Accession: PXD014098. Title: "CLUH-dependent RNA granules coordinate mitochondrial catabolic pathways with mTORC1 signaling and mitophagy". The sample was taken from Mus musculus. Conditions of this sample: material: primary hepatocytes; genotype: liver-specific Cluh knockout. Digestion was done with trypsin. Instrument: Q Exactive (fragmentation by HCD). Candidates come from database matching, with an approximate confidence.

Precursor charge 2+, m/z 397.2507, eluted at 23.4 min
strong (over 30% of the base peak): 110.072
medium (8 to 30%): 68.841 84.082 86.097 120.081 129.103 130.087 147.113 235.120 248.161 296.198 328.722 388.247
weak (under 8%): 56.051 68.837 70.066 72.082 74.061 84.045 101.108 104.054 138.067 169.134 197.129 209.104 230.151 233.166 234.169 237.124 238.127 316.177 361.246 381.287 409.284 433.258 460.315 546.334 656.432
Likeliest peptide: HPVVLTK [0.99]
Mods: none; Calculated monoisotopic mass: 792.4858 Da; Mass error: +1.4 ppm; Intensity explained: 85%; Bonds covered: 6 of 6; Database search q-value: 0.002; Protein match: Carbamoyl-phosphate synthase [ammonia], mitochondrial (Cps1, Q8C196); Protein's organism: Mus musculus; Specificity: one end was not made by the enzyme
Labelled peaks: 147.113 -> y(1) | 248.161 -> y(2) | 361.246 -> y(3) | 460.315 -> y(4) | 656.432 -> y(6) | 328.722 -> y(6)^2 | 235.120 -> b(2) | 433.258 -> b(4) | 129.103 -> y(1)-H2O | 130.087 -> y(1)-NH3 | 230.151 -> y(2)-H2O | 316.177 -> b(3)-H2O | 388.247 -> p-H2O^2 | 169.134 -> internal PV-CO | 197.129 -> internal PV | 296.198 -> internal PVV | 409.284 -> internal PVVL | 70.066 -> Imm-P | 72.082 -> Imm-V | 74.061 -> Imm-T | 84.082 -> Imm-K-NH3 | 86.097 -> Imm-L/I | 101.108 -> Imm-K | 110.072 -> Imm-H